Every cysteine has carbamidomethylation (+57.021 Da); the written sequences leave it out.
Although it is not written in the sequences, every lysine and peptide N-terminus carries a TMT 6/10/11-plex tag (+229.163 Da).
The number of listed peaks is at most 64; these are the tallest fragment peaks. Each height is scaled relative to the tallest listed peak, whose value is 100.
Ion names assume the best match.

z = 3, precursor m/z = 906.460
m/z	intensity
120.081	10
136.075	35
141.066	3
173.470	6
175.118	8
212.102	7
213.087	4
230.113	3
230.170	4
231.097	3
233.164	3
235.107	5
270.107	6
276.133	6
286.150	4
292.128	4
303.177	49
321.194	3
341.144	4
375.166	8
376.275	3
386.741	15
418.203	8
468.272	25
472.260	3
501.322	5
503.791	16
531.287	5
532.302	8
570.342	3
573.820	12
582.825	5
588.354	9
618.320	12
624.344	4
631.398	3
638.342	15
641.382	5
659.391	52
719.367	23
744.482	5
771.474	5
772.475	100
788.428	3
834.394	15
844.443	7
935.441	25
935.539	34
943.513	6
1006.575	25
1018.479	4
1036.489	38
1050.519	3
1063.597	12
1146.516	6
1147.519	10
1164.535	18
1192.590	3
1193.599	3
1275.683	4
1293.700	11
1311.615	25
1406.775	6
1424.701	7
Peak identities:
mz,ion
120.081,imm. F
136.075,imm. Y
175.118,y(1)
212.102,internal-QT-H2O
213.087,internal-TE-H2O
230.113,internal-QT
230.170,tag ion
231.097,internal-TE
235.107,internal-YA
276.133,internal-FQ
286.150,y(2)-NH3
292.128,internal-YAG
303.177,y(2)
418.203,y(3)
501.322,b(3)
531.287,y(4)
570.342,b(4)-H2O
588.354,b(4)
618.320,y(5)
631.398,a(5)
641.382,b(5)-H2O
659.391,b(5)
719.367,y(6)
744.482,a(6)
772.475,b(6)
834.394,y(7)
935.441,y(8)
935.539,b(7)
1006.575,b(8)
1018.479,y(9)-H2O
1036.489,y(9)
1063.597,b(9)
1147.519,y(10)-NH3
1275.683,b(11)-H2O
1311.615,y(11)
1406.775,b(12)
1424.701,y(12)
Ranked matches:
1. ASLSAIYAGTELFQTTDTSLDQR: 0.90
Mods: only the fixed ones; Molecular formula: C115[13C]4H190N29[15N]O42; Monoisotopic mass: 2716.3758 Da; From protein: Ubiquinone biosynthesis protein (CTHT_0048540, G0SB15); Location: 231-253; Observed mass: 2716.358 Da; Order not fixed by the main ion series: A1-L3, T10-E11, F13-Q14

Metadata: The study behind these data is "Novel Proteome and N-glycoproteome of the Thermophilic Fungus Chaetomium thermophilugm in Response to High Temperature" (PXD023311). This sample is of Thermochaetoides thermophila origin. Conditions of this sample: strain: CGMCC 3.17990; material: mycelium; medium: CCM medium; time: 3 days growth; temperature: 30, 50 and 55 °C mixed in one TMT set; fraction: 4. The peptides result from digestion with trypsin. Setup: Q Exactive Plus, HCD.